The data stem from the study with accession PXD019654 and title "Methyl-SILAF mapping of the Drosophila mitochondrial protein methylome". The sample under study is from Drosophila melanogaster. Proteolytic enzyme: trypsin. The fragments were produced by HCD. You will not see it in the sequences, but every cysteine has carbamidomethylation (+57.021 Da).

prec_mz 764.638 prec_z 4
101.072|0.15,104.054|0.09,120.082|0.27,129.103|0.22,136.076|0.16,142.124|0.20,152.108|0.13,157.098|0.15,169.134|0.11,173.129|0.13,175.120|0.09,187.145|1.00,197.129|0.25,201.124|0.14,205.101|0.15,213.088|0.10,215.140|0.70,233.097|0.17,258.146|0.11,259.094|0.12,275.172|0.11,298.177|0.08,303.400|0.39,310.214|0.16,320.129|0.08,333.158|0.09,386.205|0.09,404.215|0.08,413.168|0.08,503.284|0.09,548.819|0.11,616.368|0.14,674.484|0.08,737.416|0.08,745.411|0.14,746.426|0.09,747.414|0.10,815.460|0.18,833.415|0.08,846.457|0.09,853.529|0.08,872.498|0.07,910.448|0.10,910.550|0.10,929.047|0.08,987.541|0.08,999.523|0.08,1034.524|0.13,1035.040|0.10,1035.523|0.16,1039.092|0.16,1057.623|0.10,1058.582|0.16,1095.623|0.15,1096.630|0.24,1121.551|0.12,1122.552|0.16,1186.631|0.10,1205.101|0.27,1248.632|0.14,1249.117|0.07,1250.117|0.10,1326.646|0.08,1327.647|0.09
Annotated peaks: {"275.17": "y2", "404.22": "y3", "503.28": "y4", "616.37": "y5", "745.41": "y6", "987.54": "y8", "1058.58": "y9", "1186.63": "y10", "1205.10": "y20(2+)", "215.14": "b2", "129.10": "y1-H2O", "258.15": "y2-NH3", "386.21": "y3-H2O", "197.13": "b2-H2O", "310.21": "b3-H2O", "187.15": "a2", "205.10": "int TM-CO", "213.09": "int PD", "233.10": "int TM", "320.13": "int TMS", "413.17": "int PDEA", "101.07": "Q immonium", "104.05": "M immonium", "120.08": "F immonium", "136.08": "Y immonium"}
Call: LTLTMSPDEAYEDKFKQAELELVEQK
Posterior probability: 90%
Formula: C135H215N31O47S
Calculated mass: 3054.5107 Da
Cleavages seen: 10 of 25
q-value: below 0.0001
From protein: Presequence protease, mitochondrial (CG3107, Q9V9E3)
Position in protein: 525-550
Neutral mass: 3054.523 Da
Order not shown by the fragments: L1-T2, L3-S6, P7-K16, E19-L20, Q25-K26